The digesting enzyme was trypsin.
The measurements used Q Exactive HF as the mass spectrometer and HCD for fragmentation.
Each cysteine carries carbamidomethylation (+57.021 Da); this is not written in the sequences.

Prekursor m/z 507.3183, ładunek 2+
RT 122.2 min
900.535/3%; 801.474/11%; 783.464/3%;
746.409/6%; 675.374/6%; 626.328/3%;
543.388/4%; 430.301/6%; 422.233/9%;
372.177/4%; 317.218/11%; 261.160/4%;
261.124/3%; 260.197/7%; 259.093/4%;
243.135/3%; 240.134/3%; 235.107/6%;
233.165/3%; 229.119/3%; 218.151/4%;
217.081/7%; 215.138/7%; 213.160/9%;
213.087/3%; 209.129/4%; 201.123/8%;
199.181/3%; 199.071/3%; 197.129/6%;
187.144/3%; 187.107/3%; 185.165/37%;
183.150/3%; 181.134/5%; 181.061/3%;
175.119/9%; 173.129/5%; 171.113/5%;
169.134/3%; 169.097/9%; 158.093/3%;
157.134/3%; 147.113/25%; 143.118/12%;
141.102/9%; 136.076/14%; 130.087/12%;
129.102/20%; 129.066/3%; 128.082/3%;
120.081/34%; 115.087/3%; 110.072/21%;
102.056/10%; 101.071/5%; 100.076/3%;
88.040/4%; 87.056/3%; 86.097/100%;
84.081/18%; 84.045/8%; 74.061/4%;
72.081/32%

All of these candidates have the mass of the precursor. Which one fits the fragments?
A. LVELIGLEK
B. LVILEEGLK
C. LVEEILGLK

Selected: C, LVEEILGLK. b and y ions matched: 4 for A, 6 for B and 8 for C.

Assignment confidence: very strong, 99%
Matched peaks: y1 +K 147.113; y2 +L 260.197; y3 +G 317.218; y4 +L 430.301; y5 +I 543.388; y7 +EE 801.474; y8 +V 900.535; b2 +LV 213.160; y1-18 129.102; y1-17 130.087; y7-18 783.464; a2 185.165; internal-LG-28 143.118; internal-LG 171.113; internal-VE-28 201.123; internal-EI-28 215.138; internal-VE 229.119; internal-EI 243.135; internal-EE 259.093; internal-EEI 372.177; Imm-V 72.081; Imm-E-18 84.045; Imm-K-17 84.081; Imm-L/I 86.097; Imm-E 102.056